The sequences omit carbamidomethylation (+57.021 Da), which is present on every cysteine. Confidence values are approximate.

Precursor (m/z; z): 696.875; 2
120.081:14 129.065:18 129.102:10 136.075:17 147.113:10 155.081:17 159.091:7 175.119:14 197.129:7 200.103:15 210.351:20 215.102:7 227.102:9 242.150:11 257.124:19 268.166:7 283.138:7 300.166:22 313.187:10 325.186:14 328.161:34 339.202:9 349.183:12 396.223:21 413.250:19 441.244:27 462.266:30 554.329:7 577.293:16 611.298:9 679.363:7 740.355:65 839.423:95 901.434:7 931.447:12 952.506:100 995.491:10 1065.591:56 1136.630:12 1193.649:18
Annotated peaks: 175.119 y1, 349.183 y3, 462.266 y4, 577.293 y5, 740.355 y6, 839.423 y7, 952.506 y8, 1065.591 y9, 1136.630 y10, 1193.649 y11, 129.065 b2, 200.103 b3, 257.124 b4, 328.161 b5, 441.244 b6, 554.329 b7, 300.166 a5, 413.250 a6, 242.150 int GAL, 313.187 int AGAL, 136.075 immonium Y
Peptide call: GAAGALLVYDISSR, firm
Matched intensity: 75%
Backbone bonds with an ion: 11 of 13
Protein: small monomeric GTPase (LOC116294517, A0A6P8HZA6)
Residues: 80-93
Precursor neutral mass: 1391.735 Da

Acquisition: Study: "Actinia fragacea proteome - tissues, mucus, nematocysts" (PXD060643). Origin (species): Actinia fragacea. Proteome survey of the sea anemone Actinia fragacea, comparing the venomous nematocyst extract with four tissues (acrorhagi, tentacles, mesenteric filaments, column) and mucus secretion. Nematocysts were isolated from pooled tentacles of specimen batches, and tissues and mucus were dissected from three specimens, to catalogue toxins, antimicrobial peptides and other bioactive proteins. Proteolytic enzyme: trypsin. Instrument | Q Exactive HF.